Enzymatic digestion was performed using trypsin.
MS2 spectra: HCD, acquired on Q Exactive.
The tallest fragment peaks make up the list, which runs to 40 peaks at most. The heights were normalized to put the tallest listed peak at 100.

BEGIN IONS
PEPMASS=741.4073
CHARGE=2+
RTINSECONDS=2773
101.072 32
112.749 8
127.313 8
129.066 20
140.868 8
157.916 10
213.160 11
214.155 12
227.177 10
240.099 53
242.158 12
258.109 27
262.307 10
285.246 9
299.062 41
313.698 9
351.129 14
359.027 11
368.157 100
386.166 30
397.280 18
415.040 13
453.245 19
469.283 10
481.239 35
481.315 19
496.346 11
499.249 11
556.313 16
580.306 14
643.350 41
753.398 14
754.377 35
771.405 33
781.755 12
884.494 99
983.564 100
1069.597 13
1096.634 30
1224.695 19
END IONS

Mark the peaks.
y2 at 242.158; y5 at 469.283; y6 at 556.313; y7 at 643.350; y8 at 771.405; y9 at 884.494; y10 at 983.564; y11 at 1096.634; y12 at 1224.695; b2 at 258.109; b3 at 386.166; b4 at 499.249; y8-H2O at 753.398; y8-NH3 at 754.377; b2-H2O at 240.099; b3-H2O at 368.157; b4-H2O at 481.239; b5-H2O at 580.306; internal IV at 213.160; imm(Q) at 101.072

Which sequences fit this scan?
EQQIVIQSSGGLSK[Label:13C(6)15N(2)]
Conf.: very high

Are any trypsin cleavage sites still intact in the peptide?
No missed cleavages.

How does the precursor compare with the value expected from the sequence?
Calculation gives m/z 741.4061, hence an error of +1.6 ppm.

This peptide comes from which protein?
Stress-70 protein, mitochondrial (HSPA9, P38646), residues 542 to 555.